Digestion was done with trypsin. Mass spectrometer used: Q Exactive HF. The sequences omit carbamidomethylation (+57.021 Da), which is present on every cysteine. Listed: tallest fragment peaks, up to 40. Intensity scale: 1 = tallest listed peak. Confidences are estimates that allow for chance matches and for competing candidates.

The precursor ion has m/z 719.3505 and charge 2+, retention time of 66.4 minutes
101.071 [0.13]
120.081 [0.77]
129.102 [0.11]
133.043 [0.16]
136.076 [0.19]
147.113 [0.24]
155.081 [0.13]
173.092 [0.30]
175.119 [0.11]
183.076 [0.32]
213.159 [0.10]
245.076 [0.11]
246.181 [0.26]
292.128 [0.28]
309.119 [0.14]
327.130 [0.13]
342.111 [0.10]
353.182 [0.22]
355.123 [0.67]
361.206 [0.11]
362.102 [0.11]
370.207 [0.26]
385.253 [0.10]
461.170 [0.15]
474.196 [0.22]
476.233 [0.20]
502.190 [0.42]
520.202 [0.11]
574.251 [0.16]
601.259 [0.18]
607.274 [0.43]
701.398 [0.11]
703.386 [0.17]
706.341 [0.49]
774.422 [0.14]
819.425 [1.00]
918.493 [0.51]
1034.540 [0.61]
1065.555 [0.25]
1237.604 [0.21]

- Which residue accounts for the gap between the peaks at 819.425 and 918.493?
  That is a gap of 99.068, so it matches valine (V) (residue mass 99.068).

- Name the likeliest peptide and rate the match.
  EAGDFVLVMDDVK
Certainty: confident

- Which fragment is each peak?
  147.113 y1 +K
246.181 y2 +V
361.206 y3 +D
476.233 y4 +D
607.274 y5 +M
706.341 y6 +V
819.425 y7 +L
918.493 y8 +V
1065.555 y9 +F
1237.604 y11 +GD
520.202 b5
129.102 y1-H2O
183.076 b2-H2O
355.123 b4-H2O
502.190 b5-H2O
601.259 b6-H2O
173.092 a2
213.159 int(VL)
362.102 int(MDD)
461.170 int(VMDD)
120.081 immonium F

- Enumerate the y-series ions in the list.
  y1, y2, y3, y4, y5, y6, y7, y8, y9 and y11.

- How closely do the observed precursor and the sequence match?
  +0.5 ppm, based on a calculated m/z of 719.3501.